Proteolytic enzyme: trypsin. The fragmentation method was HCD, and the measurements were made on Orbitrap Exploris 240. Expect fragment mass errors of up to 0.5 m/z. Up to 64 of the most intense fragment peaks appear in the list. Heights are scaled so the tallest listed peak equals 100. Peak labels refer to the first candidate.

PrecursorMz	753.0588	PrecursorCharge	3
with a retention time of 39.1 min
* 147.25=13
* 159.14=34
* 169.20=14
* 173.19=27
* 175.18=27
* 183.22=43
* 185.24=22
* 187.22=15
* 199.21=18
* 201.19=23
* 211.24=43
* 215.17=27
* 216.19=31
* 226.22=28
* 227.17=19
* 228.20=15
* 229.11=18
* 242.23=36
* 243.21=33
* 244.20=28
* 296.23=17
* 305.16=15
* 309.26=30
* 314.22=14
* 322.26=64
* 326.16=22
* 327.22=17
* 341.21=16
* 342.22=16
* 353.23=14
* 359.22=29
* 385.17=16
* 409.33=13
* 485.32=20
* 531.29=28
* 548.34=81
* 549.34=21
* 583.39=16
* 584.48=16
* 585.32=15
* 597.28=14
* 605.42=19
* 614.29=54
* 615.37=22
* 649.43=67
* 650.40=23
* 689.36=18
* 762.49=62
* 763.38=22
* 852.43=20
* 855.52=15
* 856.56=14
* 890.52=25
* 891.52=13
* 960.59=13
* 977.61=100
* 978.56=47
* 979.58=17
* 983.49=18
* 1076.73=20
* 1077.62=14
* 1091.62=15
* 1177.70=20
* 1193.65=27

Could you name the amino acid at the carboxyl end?
It is arginine (R).

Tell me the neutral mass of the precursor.
2256.155 Da = 3 × (m/z − 1.00728).

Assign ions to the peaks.
ion	m/z
y1	175.18
y2	322.26
y3++	226.22
y4	548.34
y5	649.43
y6	762.49
y7	890.52
y8	977.61
y9	1076.73
y10	1177.70
b2	242.23
y4-NH3	531.29
b4-NH3	409.33
b7 or b15++	855.52
imm W	159.14
y4 13C	549.34
y5 13C	650.40
y6 13C	763.38
y7 13C	891.52
y8 13C	978.56
y9 13C	1077.62

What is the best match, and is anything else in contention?
#1 IKPSWNEPQTVSQLTPEFR - firm, 99%

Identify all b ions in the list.
b2.

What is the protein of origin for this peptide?
Complex I-49kD (413891, A0A7M7IJJ4), residues 83 to 101.